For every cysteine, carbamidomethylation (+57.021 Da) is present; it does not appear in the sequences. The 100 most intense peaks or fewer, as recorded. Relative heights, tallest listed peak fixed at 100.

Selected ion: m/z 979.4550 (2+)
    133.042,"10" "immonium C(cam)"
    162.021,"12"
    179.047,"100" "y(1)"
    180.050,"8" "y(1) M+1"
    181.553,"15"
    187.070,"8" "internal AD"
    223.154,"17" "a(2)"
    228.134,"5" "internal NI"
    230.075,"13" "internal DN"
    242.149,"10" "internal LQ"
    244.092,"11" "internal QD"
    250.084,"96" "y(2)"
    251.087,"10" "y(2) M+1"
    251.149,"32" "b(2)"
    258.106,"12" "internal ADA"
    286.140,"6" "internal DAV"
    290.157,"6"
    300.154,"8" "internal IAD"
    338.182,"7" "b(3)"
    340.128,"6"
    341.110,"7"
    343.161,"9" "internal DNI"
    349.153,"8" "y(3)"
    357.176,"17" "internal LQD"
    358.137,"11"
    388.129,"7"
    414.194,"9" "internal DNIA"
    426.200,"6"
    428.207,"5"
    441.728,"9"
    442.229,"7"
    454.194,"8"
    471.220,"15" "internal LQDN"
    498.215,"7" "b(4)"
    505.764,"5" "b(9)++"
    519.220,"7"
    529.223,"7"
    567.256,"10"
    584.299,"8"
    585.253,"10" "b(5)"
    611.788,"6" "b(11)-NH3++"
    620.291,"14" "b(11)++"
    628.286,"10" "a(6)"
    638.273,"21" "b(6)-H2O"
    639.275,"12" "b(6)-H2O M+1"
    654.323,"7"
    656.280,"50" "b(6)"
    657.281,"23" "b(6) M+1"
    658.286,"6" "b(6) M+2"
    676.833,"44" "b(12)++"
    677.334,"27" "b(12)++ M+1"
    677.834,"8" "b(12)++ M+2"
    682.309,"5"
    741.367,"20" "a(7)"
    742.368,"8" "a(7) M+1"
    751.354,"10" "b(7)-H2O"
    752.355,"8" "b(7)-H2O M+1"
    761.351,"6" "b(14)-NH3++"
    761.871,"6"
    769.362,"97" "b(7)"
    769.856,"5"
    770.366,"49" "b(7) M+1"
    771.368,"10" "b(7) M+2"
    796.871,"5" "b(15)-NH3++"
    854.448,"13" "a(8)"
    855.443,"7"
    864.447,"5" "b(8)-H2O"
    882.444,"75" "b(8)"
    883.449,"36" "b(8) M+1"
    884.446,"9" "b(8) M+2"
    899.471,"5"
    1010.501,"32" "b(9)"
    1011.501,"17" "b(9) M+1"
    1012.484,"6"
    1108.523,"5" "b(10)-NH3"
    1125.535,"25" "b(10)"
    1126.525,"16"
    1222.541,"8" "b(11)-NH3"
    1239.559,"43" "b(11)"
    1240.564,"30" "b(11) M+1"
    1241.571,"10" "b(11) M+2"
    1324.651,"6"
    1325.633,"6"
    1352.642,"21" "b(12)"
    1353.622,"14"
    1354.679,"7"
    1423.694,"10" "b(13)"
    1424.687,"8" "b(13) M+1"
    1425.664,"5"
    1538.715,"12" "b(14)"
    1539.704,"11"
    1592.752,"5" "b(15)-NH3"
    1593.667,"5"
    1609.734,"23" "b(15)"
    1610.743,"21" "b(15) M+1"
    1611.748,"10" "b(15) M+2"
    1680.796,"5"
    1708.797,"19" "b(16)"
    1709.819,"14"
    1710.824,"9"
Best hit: HLSCSALLQDNIADAVAC
Confidence in the match: 99%
Matched intensity: 83%
Backbone bonds with an ion: 16 of 17
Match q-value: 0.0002
Source protein: Lysozyme C (LYZ, P61626)
Precursor neutral mass: 1956.895 Da

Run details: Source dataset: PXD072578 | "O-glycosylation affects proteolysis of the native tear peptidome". Sample: Homo sapiens. Experimental condition: material: tear fluid; extract: endogenous peptides (10 kDa filtrate). The samples were not digested with a protease. Data were collected with HCD fragmentation on Orbitrap Eclipse.